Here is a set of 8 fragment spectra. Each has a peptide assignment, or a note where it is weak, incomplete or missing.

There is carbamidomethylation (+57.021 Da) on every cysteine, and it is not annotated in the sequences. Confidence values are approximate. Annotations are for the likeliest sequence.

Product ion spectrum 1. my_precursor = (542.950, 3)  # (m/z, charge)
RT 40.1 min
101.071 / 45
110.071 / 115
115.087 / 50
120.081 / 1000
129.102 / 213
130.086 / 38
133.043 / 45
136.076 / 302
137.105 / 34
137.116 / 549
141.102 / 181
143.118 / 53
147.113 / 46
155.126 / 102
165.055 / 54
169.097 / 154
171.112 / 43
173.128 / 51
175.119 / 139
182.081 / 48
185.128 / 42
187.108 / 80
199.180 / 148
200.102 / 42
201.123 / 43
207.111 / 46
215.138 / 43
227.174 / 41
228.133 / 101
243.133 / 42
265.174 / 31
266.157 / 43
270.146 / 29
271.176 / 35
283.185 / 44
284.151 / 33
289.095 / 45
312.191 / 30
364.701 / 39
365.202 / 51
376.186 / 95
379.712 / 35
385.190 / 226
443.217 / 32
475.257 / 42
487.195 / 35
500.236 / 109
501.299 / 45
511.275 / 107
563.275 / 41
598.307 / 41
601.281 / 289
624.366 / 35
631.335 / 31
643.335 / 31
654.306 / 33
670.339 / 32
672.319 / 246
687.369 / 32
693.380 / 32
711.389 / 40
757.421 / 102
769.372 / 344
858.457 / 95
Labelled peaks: y1 at 155.13 | y2 at 283.19 | y3 at 443.22 | y4 at 500.24 | y5 at 601.28 | y6 at 672.32 | y7 at 769.37 | y7^2 at 385.19 | b2 at 284.15 | b4 at 511.28 | b5 at 624.37 | b6 at 711.39 | b7 at 858.46 | y1-18 at 137.12 | y2-18 at 265.17 | y2-17 at 266.16 | y6-18 at 654.31 | y7-18^2 at 376.19 | b6-18 at 693.38 | internal PA-28 at 141.10 | internal PA at 169.10 | internal IS-28 at 173.13 | internal IS at 201.12 | internal LN at 228.13 | internal PAT at 270.15 | internal CQ at 289.10 | internal PATGC at 487.20 | imm(Q) at 101.07 | imm(F) at 120.08 | imm(C(cam)) at 133.04
Possible sequences:
  M[+15.9949]K[+8.0142]LNISFPATGCQK[+8.0142]: very high, 99%

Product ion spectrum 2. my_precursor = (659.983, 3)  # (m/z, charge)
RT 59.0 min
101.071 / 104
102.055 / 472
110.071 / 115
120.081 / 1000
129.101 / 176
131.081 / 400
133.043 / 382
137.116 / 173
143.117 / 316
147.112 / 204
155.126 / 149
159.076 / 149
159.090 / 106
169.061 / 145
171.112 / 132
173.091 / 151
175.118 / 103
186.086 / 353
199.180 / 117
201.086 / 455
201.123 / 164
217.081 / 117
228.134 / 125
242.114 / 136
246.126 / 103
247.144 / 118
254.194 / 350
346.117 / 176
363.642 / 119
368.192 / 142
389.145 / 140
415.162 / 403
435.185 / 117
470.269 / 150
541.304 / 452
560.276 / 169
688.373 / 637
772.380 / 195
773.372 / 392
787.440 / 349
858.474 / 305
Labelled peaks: y1 at 155.13 | y2 at 254.19 | y4 at 470.27 | y5 at 541.30 | y6 at 688.37 | y7 at 787.44 | y8 at 858.47 | b2 at 186.09 | b3 at 346.12 | y1-18 at 137.12 | b2-17 at 169.06 | internal AS-28 at 131.08 | internal AV-28 at 143.12 | internal AS at 159.08 | internal AV at 171.11 | internal TA at 173.09 | internal AE at 201.09 | internal SE at 217.08 | internal VF at 247.14 | internal CID at 389.15 | internal FASE at 435.19 | imm(E) at 102.06 | imm(F) at 120.08 | imm(C(cam)) at 133.04
Possible sequences:
  ANCIDSTASAEAVFASEVK[+8.0142]: very high, 99%

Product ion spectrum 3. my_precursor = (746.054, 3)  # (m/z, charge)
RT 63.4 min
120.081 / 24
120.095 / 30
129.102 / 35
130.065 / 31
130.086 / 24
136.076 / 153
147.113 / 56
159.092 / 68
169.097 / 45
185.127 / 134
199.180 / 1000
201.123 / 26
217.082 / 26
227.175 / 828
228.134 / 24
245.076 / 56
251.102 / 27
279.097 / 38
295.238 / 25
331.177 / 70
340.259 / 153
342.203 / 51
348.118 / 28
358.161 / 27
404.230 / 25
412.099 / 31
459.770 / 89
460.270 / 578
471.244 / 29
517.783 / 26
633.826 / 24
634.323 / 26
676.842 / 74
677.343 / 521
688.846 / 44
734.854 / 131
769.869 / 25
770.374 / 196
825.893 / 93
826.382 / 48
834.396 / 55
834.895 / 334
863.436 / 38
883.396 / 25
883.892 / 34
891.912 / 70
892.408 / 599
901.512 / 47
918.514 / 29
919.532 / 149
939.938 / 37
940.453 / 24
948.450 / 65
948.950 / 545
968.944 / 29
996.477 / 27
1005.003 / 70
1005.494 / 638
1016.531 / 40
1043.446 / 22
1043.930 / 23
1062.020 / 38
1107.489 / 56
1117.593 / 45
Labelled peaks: y1 at 185.13 | y8 at 919.53 | y8^2 at 460.27 | y9^2 at 517.78 | y11^2 at 633.83 | y12^2 at 677.34 | y13^2 at 734.85 | y14^2 at 770.37 | y15^2 at 834.90 | y16^2 at 892.41 | y17^2 at 948.95 | y18^2 at 1005.49 | b2 at 227.18 | b3 at 340.26 | y10-18 at 1117.59 | y15-18^2 at 825.89 | y15-17^2 at 826.38 | y16-18^2 at 883.40 | y16-17^2 at 883.89 | y17-18^2 at 939.94 | a2 at 199.18 | internal TD at 217.08 | internal DE at 245.08 | internal ILD at 342.20 | internal LDE at 358.16 | internal ILDE at 471.24 | y11^2 isotope at 634.32
Possible sequences:
  IIILDEADSMTDGAQQALR[+10.0083]R[+10.0083]: very high, 99%

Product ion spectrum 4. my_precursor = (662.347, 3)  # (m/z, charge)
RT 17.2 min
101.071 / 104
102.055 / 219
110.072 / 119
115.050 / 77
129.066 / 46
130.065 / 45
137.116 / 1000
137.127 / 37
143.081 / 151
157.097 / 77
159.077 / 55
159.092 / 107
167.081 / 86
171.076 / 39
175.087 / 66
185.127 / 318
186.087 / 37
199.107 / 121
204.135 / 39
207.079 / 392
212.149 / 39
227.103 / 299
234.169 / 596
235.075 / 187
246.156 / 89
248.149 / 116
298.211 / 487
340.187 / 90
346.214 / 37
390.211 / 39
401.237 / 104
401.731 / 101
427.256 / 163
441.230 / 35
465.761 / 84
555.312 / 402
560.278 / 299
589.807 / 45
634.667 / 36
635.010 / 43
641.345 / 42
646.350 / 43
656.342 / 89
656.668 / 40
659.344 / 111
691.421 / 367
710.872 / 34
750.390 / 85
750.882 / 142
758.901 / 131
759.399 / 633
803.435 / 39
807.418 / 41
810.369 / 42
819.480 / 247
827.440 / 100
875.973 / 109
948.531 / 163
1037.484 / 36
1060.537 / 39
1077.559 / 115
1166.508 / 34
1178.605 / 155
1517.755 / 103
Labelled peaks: y1 at 185.13 | y2 at 298.21 | y3 at 427.26 | y4 at 555.31 | y5 at 691.42 | y5^2 at 346.21 | y6 at 819.48 | y7 at 948.53 | y8 at 1077.56 | y9 at 1178.61 | y9^2 at 589.81 | y10^2 at 646.35 | y11^2 at 710.87 | y12^2 at 759.40 | y14^2 at 875.97 | b2 at 235.08 | b7 at 807.42 | y6-18^2 at 401.24 | y6-17^2 at 401.73 | y7-18^2 at 465.76 | y8-17 at 1060.54 | y12-18^2 at 750.39 | y12-17^2 at 750.88 | b2-64 at 171.08 | a2 at 207.08 | prec-18^3 at 656.34 | prec-17^3 at 656.67 | internal PE-28 at 199.11 | internal PE at 227.10 | internal PK[+8.0142] at 234.17 | internal PEL at 340.19 | imm(Q) at 101.07 | imm(E) at 102.06
Possible sequences:
  M[+15.9949]SPK[+8.0142]PELTEEQK[+8.0142]QEIR[+10.0083]: very high, 99%

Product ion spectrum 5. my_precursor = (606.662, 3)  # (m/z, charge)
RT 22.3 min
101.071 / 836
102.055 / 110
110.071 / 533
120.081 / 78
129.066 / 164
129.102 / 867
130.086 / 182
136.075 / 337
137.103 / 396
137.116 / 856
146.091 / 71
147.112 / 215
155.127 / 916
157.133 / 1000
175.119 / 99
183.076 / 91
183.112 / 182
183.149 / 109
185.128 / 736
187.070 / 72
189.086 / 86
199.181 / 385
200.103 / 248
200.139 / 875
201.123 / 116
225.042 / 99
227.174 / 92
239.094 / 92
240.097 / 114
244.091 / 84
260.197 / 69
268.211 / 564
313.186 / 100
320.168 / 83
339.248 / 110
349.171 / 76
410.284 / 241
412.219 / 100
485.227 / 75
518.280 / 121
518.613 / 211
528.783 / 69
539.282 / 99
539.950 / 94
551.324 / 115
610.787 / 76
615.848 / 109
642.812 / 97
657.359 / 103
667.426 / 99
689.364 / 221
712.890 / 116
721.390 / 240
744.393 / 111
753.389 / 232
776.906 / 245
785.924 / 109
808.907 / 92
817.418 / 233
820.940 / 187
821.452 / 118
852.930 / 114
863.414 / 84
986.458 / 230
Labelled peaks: y1 at 155.13 | y2 at 268.21 | y3 at 339.25 | y4 at 410.28 | y10^2 at 551.32 | y11^2 at 615.85 | y12^2 at 689.36 | y13^2 at 753.39 | y14^2 at 817.42 | y15^2 at 852.93 | b2 at 185.13 | b3 at 313.19 | y1-18 at 137.12 | y13-64^2 at 721.39 | y13-18^2 at 744.39 | y14-17^2 at 808.91 | y15-64^2 at 820.94 | a2 at 157.13 | internal PSVQ at 412.22 | imm(Q) at 101.07 | imm(E) at 102.06
Possible sequences:
  LAQQM[+15.9949]ENR[+10.0083]PSVQAALK[+8.0142]: very high, 99%

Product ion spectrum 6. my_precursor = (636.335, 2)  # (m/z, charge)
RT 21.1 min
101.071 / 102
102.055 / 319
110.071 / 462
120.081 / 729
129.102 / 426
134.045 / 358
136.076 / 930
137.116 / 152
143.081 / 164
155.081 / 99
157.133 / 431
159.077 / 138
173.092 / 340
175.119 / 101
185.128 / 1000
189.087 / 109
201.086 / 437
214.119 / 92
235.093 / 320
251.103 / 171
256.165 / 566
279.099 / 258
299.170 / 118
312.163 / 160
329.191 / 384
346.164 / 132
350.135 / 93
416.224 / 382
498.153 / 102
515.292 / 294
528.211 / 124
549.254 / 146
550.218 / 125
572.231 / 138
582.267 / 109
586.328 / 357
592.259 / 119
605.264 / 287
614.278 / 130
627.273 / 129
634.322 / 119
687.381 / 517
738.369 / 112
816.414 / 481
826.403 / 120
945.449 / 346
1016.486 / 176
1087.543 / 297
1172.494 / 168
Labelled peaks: no ion series assigned
Possible sequences: no confident match

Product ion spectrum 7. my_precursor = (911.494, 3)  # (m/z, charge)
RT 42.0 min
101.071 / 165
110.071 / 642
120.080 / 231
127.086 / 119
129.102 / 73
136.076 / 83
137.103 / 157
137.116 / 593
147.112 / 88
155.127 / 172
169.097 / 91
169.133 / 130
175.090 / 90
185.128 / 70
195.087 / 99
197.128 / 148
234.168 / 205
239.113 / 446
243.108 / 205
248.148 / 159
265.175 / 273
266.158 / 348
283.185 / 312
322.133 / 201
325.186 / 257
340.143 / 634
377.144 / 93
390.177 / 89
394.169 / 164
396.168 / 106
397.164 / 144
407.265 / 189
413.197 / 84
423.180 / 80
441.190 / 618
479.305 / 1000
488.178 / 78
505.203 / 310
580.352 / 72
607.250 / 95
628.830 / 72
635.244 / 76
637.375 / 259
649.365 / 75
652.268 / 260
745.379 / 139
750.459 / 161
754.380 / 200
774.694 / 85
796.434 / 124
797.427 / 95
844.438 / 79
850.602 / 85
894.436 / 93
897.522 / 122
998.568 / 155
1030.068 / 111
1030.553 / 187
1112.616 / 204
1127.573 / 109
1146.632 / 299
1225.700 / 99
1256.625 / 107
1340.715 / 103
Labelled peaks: y1 at 155.13 | y2 at 283.19 | y4 at 479.31 | y5 at 580.35 | y6 at 637.38 | y7 at 750.46 | y8 at 897.52 | y9 at 998.57 | y10 at 1112.62 | y11 at 1225.70 | y12 at 1340.72 | y21^2 at 1146.63 | b3 at 340.14 | b4 at 441.19 | b11 at 1127.57 | b12 at 1256.63 | b14^2 at 754.38 | y1-18 at 137.12 | y2-18 at 265.18 | y2-17 at 266.16 | b3-18 at 322.13 | b4-18 at 423.18 | b14-18^2 at 745.38 | a2 at 175.09 | a4 at 413.20 | internal PA at 169.10 | internal PV-28 at 169.13 | internal PV at 197.13 | internal PK[+8.0142] at 234.17 | internal HT at 239.11 | internal PVQ at 325.19 | imm(Q) at 101.07 | imm(H) at 110.07 | imm(F) at 120.08
Possible sequences:
  AMHTPK[+8.0142]PAVGEEK[+8.0142]DINTFLGTPVQK[+8.0142]: high, 90%

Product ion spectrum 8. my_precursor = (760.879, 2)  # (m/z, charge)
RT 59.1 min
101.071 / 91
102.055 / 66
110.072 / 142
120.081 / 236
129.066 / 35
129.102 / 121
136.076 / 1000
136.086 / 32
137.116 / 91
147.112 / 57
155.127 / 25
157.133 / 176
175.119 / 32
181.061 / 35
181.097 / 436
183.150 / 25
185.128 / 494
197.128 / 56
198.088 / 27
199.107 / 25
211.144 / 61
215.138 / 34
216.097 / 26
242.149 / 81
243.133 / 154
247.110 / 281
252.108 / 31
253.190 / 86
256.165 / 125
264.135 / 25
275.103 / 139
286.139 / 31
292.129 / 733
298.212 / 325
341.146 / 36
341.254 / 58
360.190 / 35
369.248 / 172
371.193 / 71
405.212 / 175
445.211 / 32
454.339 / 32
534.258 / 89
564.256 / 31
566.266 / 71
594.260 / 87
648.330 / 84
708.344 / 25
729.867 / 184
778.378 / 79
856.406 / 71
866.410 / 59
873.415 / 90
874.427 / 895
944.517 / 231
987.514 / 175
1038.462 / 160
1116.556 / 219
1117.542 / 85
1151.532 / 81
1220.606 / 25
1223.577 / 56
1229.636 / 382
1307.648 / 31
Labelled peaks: y1 at 185.13 | y5 at 648.33 | y7 at 874.43 | y8 at 987.51 | y9 at 1116.56 | y10 at 1229.64 | b2 at 292.13 | b3 at 405.21 | b4 at 534.26 | b2-17 at 275.10 | b7-17 at 856.41 | a2 at 264.14 | internal IP-28 at 183.15 | internal IP at 211.14 | internal LE-28 at 215.14 | internal QL at 242.15 | internal LE at 243.13 | internal PEN at 341.15 | internal QLE at 371.19 | imm(Q) at 101.07 | imm(E) at 102.06 | imm(F) at 120.08 | imm(Y) at 136.08
Possible sequences:
  YQLEIPENFTTR[+10.0083]: high, 90%

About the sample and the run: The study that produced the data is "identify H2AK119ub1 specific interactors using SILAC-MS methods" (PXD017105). Taxon: Homo sapiens. Digestion of the proteins employed trypsin. Precursors were fragmented using HCD; instrument: Q Exactive.